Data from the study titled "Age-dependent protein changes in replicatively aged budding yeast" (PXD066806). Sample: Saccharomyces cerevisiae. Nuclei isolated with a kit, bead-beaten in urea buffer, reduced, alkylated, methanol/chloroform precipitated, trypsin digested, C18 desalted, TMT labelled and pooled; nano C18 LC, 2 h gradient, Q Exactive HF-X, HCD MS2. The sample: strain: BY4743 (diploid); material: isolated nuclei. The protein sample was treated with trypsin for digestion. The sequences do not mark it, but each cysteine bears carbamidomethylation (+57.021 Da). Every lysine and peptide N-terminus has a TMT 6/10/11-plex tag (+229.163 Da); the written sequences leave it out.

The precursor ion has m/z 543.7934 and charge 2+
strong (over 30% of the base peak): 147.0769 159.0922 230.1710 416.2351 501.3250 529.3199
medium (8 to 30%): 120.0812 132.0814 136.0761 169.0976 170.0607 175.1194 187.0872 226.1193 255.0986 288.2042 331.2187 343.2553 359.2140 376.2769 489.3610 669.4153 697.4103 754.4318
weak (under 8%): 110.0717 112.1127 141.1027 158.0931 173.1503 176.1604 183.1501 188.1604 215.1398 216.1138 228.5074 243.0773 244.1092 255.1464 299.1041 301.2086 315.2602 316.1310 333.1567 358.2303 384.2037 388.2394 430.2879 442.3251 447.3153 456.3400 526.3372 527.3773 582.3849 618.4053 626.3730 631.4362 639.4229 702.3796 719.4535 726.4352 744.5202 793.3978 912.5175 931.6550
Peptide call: EGIPAGWQ
Confidence: 99%
Elemental formula: C47[13C]4H76N11[15N]O14
Mass error: +1.3 ppm
Bond coverage: 7 of 7
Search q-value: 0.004
Organism: Saccharomyces cerevisiae
Observed mass: 1085.572 Da
Explained peaks:
147.08  y1 +Q
333.16  y2 +W
359.21  b1 +E
416.24  b2 +G
529.32  b3 +I
626.37  b4 +P
697.41  b5 +A
754.43  b6 +G
316.13  y2-17
331.22  a1
388.24  a2
501.33  a3
669.42  a5
726.44  a6
141.10  internal PA-28
169.10  internal PA
216.11  internal GW-28
226.12  internal PAG
244.11  internal GW
159.09  W immonium
230.17  intact tag